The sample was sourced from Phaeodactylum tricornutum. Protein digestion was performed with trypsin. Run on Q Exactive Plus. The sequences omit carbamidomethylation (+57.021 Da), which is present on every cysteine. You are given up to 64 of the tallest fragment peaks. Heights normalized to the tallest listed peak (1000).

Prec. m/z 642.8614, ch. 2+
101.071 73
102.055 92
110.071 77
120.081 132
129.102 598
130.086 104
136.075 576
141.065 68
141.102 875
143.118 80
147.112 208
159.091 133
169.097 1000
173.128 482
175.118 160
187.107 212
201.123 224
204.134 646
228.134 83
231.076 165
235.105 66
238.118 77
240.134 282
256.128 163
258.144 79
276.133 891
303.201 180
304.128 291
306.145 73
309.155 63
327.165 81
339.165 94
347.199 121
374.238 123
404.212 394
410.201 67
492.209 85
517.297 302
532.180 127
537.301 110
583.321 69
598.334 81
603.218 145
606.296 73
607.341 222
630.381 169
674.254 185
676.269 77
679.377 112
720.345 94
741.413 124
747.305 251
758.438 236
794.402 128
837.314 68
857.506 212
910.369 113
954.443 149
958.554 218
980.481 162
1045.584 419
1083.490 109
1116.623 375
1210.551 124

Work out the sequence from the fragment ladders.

Precursor: m/z 642.8614; charge: 2+; neutral mass: 1283.708 Da.

From a start of water plus a proton (19.018), the y ions read from the C-terminal end:
y1 147.112: +128.094 = K
y? 404.212: +257.100 = maybe A + W, or C(+57.02) + P, or E + Q; order not shown
y? 517.297: +113.085 = L/I
y? 630.381: +113.084 = L/I
y? 758.438: +128.057 = Q
y? 857.506: +99.068 = V
y? 958.554: +101.048 = T
y? 1045.584: +87.030 = S
y? 1116.623: +71.039 = A
From the last y ion to the intact peptide (MH+): 168.09 = maybe A + P; order not shown

b series, read from the N-terminus, starting from a proton (1.007):
b2 169.097: +168.090 = maybe A + P; order not shown
b3 240.134: +71.037 = A
b4 327.165: +87.031 = S

So far the sequence reads [gap 168.090]ASTVQLL[gap 257.100]K, with masses in place of the unread parts. Each L may be isoleucine.

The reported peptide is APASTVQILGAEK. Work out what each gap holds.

The gap of 168.090 is AP, calculated 168.090.
The gap of 257.100 is GAE, calculated 257.101.
Its calculated mass is 1283.709 Da, and the precursor gives 1283.708.

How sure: very strong, 99%
Interpreted peaks: Imm-Q = 101.071, Imm-E = 102.055, y1-H2O+ = 129.102, y1-NH3+ = 130.086, a2+ = 141.102, y1+ = 147.112, b2+ = 169.097, int. TV-CO = 173.128, int. TV = 201.123, int. VQ = 228.134, int. PAS-H2O = 238.118, b3+ = 240.134, int. PAS = 256.128, y2-H2O+ = 258.144, b4-H2O+ = 309.155, b4+ = 327.165, y4+ = 404.212, b5-H2O+ = 410.201, y5+ = 517.297, y12-H2O++ = 598.334, y12++ = 607.341, y6+ = 630.381, y7-NH3+ = 741.413, y7+ = 758.438, y8+ = 857.506, y9+ = 958.554, y10+ = 1045.584, y11+ = 1116.623